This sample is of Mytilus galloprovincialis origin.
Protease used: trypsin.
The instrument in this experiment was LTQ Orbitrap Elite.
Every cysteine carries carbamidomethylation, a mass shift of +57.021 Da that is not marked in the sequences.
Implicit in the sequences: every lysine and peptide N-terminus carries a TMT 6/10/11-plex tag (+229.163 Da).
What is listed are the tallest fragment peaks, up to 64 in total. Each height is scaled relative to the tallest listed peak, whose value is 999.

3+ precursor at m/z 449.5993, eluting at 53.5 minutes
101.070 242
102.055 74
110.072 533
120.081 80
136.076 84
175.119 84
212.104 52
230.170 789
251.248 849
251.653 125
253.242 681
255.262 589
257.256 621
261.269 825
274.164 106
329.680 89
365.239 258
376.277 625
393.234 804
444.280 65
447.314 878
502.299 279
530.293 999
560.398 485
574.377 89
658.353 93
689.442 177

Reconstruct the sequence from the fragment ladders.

The precursor is at m/z 449.5993, its charge is 3+, and its neutral mass is 1345.776 Da.

y series, reading in from the C-terminus, initial value water plus a proton (19.018):
y1 376.277: +357.259 = K(+229.16)
y2 447.314: +71.037 = A
y3 560.398: +113.084 = L/I
y4 689.442: +129.044 = E
Intact peptide (MH+) less the final y ion: 657.34 = residues not identified by this step

From a start of one proton (1.007), the b ions read from the N-terminal end:
b1 393.234: +392.227 = Y with the terminal +229.16
b2 530.293: +137.059 = H
b3 658.353: +128.060 = Q

For the matched peptide, YHQELAK, the calculated mass is 1345.776 Da. Caveat: nothing in these steps tells L from I.

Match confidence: 99%
Identified fragments: 376.277 -> y1+ | 447.314 -> y2+ | 560.398 -> y3+ | 689.442 -> y4+ | 393.234 -> b1+ | 530.293 -> b2+ | 658.353 -> b3+ | 329.680 -> b3++ | 365.239 -> a1+ | 502.299 -> a2+ | 101.070 -> Imm-Q | 102.055 -> Imm-E | 110.072 -> Imm-H | 136.076 -> Imm-Y | 230.170 -> intact tag